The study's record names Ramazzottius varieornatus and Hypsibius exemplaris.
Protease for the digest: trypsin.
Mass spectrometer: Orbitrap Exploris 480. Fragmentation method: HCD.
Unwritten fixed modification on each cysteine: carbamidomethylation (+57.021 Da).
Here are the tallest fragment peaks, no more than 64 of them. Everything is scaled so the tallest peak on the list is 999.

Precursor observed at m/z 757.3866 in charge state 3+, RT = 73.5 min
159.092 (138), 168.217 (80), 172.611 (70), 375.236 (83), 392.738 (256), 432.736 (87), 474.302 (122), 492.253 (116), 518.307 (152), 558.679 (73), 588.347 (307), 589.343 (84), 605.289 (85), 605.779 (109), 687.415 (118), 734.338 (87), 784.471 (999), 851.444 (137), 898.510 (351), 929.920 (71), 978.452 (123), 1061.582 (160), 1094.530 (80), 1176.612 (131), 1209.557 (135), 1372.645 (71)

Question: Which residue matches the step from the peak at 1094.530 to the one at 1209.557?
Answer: They sit 115.027 apart, and that matches aspartate (D) (residue mass 115.027).

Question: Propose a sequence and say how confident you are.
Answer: APLHVSVM[Oxidation]DQDYNPVNVTVR [90%]

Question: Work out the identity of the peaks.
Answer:
mz,ion
375.236,y3
392.738,y7 2+
474.302,y4
518.307,b5
588.347,y5
605.289,b11 2+
687.415,y6
784.471,y7
851.444,b8
898.510,y8
1061.582,y9
1094.530,b10
1176.612,y10
1209.557,b11

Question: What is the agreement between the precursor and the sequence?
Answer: Theoretical m/z 757.3793; mass error +9.6 ppm.